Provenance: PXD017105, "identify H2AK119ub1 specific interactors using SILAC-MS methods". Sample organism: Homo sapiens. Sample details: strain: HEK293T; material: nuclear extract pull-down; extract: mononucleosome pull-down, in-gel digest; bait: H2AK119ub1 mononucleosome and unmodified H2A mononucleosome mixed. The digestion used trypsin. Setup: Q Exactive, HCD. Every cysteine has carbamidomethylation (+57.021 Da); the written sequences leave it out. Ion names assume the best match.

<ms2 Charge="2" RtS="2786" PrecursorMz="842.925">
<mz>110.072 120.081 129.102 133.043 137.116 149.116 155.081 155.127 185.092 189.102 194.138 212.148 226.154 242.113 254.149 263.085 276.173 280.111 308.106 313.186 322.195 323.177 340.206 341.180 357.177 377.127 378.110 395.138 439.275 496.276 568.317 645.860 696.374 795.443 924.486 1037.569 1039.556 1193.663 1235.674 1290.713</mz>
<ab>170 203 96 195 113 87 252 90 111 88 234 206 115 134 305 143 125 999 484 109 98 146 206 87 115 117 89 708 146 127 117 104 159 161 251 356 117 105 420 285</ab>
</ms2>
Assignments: 120.081: imm(F); 133.043: a1; 137.116: y1-H2O; 155.081: internal-PG; 155.127: y1; 185.092: internal-SP; 194.138: y2-H2O; 212.148: y2; 242.113: internal-SPG; 254.149: internal-PGV; 280.111: a2; 308.106: b2; 322.195: y3-H2O; 323.177: y3-NH3; 340.206: y3; 341.180: internal-SPGV; 357.177: internal-EVQ; 377.127: b3-H2O; 395.138: b3; 439.275: y4; 496.276: internal-PGVIE; 568.317: y5; 645.860: y12²⁺; 696.374: y6; 795.443: y7; 924.486: y8; 1037.569: y9; 1193.663: y11; 1290.713: y12
ID: CFSPGVIEVQEVQGK(+8.01)
Est. probability: 99%
PTMs: a heavy SILAC label on K15 | Molecular formula: C67[13C]6H117N17[15N]2O24S | Protein: DNA-directed RNA polymerases I and III subunit RPAC1 (POLR1C, O15160) | Residues: 256-270 | Organism: Homo sapiens | Observed mass: 1683.835 Da